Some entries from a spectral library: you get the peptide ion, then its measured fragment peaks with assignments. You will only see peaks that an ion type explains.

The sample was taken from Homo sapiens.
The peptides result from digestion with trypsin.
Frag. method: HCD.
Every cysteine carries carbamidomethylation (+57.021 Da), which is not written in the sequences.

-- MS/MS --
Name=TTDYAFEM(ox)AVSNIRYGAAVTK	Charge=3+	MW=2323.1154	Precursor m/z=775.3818
#m/z (Th)	I(rel)	label
887.457	1.00	y16 2+ isotope
130.087	0.77	y1-NH3
886.957	0.76	y16 2+
318.130	0.71	b3
300.120	0.70	b3-H2O
175.108	0.70	a2
922.976	0.69	y17 2+ isotope
248.161	0.61	y2
813.922	0.61	y15 2+ isotope
203.103	0.54	b2
1062.023	0.51	y19 2+ isotope
922.473	0.47	y17 2+
813.422	0.46	y15 2+
890.976	0.46	y17-CH4SO 2+ isotope
185.092	0.46	b2-H2O
854.956	0.45	y16-CH4SO 2+
136.076	0.44	imm. Y
749.403	0.40	y14 2+ isotope
129.103	0.34	y1-H2O
120.081	0.33	imm. F
781.426	0.33	y15-CH4SO 2+
147.113	0.33	y1
748.899	0.32	y14 2+
251.103	0.29	DY-CO internal
1061.525	0.28	y19 2+
590.330	0.28	y11 2+
1179.651	0.27	y11
279.099	0.27	DY internal
675.384	0.26	y13 2+
890.477	0.26	y17-CH4SO 2+
1029.523	0.23	y19-CH4SO 2+
350.135	0.23	DYA internal
716.897	0.22	y14-CH4SO 2+
453.200	0.21	a4
1004.010	0.20	y18 2+
201.125	0.16	y4-NH3 2+
972.510	0.15	y18-CH4SO 2+ isotope
228.135	0.15	NI internal
230.150	0.14	y2-H2O
235.108	0.14	YA internal
552.230	0.14	b5
639.867	0.14	y12 2+
534.221	0.14	b5-H2O
200.141	0.14	NI-CO internal
347.229	0.13	y3
972.003	0.12	y18-CH4SO 2+
380.146	0.12	TDY internal
418.267	0.10	y4
481.193	0.10	b4
217.083	0.10	TD internal
249.124	0.09	FE-CO internal
865.483	0.08	y8
463.185	0.08	b4-H2O
424.153	0.08	FEM(ox) internal
277.119	0.08	FE internal
1349.741	0.08	y13
804.414	0.07	y15-H2O 2+
207.113	0.04	YA-CO internal
451.185	0.04	TDYA internal
709.390	0.04	y7
219.114	0.04	AF internal
219.081	0.04	M(ox)A internal
495.192	0.04	AFEM(ox) internal
191.119	0.04	AF-CO internal
1112.047	0.03	y20 2+
Certainty: high

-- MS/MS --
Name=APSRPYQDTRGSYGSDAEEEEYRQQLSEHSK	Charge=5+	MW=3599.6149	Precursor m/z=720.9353
#m/z (Th)	I(rel)	label
869.896	1.00	b16 2+
831.892	0.57	y13 2+
905.914	0.50	b17 2+ isotope
767.870	0.49	y12 2+ isotope
767.372	0.44	y12 2+
905.415	0.36	b17 2+
896.411	0.34	y14 2+
102.056	0.27	imm. E
703.353	0.26	y11 2+ isotope
702.849	0.26	y11 2+
638.329	0.25	y10 2+
969.933	0.24	b18 2+
580.600	0.21	b16 3+ isotope
887.907	0.18	y14-NH3 2+
110.072	0.16	imm. H
812.880	0.15	b15 2+ isotope
129.103	0.14	y1-H2O
812.382	0.13	b15 2+
915.443	0.13	b8
822.889	0.13	y13-H2O 2+
587.275	0.13	y5
580.269	0.13	b16 3+
887.415	0.13	y14-H2O 2+
136.076	0.13	imm. Y
147.113	0.12	y1
758.363	0.11	y12-H2O 2+
241.082	0.10	EE-H2O internal
803.370	0.10	b15-H2O 2+
141.103	0.10	a2
1034.452	0.10	b19 2+
694.333	0.10	y11-NH3 2+
234.145	0.09	y2
740.854	0.09	b13 2+ isotope
758.848	0.09	y12-NH3 2+
931.926	0.09	y15 2+
201.087	0.09	AE internal
700.357	0.08	y6
259.093	0.07	EE internal
371.203	0.07	y3
130.087	0.07	y1-NH3
861.386	0.06	b16-NH3 2+
740.354	0.06	b13 2+
159.077	0.06	DA-CO internal
556.797	0.06	y9 2+
961.424	0.06	b18-NH3 2+
860.898	0.06	b16-H2O 2+
169.098	0.04	b2
201.124	0.03	LS internal
960.923	0.03	b18-H2O 2+
659.318	0.03	b12 2+ isotope
187.072	0.03	DA internal
586.788	0.03	b10 2+
989.457	0.03	y16 2+
658.815	0.03	b12 2+
Certainty: high